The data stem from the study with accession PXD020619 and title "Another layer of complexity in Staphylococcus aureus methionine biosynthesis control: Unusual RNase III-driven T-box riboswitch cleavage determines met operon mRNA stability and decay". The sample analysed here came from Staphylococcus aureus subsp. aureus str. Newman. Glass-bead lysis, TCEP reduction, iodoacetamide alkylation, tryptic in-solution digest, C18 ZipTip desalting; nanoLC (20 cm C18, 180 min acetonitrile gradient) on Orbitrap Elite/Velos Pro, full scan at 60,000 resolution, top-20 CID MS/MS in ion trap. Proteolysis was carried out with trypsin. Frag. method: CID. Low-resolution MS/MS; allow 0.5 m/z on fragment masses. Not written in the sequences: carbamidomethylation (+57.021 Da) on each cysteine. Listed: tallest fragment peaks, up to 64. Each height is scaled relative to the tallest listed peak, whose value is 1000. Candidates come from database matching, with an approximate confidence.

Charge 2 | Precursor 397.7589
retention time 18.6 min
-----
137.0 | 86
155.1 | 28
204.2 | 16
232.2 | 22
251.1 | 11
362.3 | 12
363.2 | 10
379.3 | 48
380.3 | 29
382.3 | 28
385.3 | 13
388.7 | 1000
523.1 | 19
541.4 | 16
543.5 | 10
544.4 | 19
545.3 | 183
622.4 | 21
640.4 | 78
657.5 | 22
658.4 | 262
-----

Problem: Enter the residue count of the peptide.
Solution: Number of residues: 7.

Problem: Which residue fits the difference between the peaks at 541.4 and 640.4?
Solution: The difference is 99.0, which corresponds to valine (V), residue mass 99.1.

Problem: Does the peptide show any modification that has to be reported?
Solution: Yes. Mods: a heavy SILAC label on K1 and a heavy SILAC label on K7.

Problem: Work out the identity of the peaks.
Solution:
155.1 y1 +K(+8)
382.3 y4 +GAV
545.3 y5 +Y
658.4 y6 +L
541.4 b5
640.4 b6 +V
137.0 y1-18
232.2 b2-18
622.4 b6-18
385.3 a3
388.7 parent-18(2+)

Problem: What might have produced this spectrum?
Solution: K(+8)LYGAVK(+8) (99%)